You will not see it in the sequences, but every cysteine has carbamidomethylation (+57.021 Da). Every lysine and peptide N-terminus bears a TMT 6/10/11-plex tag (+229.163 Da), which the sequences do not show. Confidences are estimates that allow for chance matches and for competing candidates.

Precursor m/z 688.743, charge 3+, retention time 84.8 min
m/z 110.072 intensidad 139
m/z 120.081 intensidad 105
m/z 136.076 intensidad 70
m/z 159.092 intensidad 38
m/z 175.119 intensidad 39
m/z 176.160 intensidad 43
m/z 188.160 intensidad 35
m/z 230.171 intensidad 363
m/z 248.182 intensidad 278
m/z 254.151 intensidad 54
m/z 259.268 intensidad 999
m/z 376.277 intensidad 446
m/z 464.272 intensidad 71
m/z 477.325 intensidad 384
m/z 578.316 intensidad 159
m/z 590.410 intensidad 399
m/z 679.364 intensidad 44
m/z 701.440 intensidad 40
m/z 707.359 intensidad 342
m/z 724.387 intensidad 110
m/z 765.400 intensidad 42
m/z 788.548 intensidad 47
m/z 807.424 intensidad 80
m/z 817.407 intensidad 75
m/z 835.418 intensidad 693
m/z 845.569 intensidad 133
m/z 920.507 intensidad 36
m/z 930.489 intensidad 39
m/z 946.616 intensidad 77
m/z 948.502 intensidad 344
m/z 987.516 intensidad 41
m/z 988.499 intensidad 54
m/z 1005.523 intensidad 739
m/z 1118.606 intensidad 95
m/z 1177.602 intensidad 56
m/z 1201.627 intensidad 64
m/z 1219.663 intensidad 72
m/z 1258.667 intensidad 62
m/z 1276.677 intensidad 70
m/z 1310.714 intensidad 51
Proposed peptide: SFNEQLGLTGVVLTK (99%)
Backbone bonds with an ion: 12 of 14
Protein: Signal recognition particle protein (ffh, P37105)
Location: 236-250
Organism: Bacillus subtilis
Neutral mass: 2063.207 Da
Residues the ladder does not order: S1-F2
Peaks accounted for:
  376.28 y1 +K
  477.33 y2 +T
  590.41 y3 +L
  788.55 y5 +VV
  845.57 y6 +G
  946.62 y7 +T
  464.27 b2 +SF
  578.32 b3 +N
  707.36 b4 +E
  835.42 b5 +Q
  948.50 b6 +L
  1005.52 b7 +G
  1118.61 b8 +L
  1219.66 b9 +T
  1276.68 b10 +G
  817.41 b5-H2O
  930.49 b6-H2O
  987.52 b7-H2O
  988.50 b7-NH3
  1258.67 b10-H2O
  679.36 a4
  807.42 a5
  920.51 a6
  120.08 immonium F
  230.17 intact tag

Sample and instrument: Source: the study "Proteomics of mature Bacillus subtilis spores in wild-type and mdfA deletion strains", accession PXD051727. This one is from Bacillus subtilis PY79. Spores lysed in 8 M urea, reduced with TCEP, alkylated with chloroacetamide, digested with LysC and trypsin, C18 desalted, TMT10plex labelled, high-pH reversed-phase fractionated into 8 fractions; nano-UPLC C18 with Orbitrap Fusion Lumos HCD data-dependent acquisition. Conditions of this sample: strain: PY79; material: mature spores; extract: high pH reversed-phase peptide fraction; fraction: 6. Protein digestion was performed with trypsin.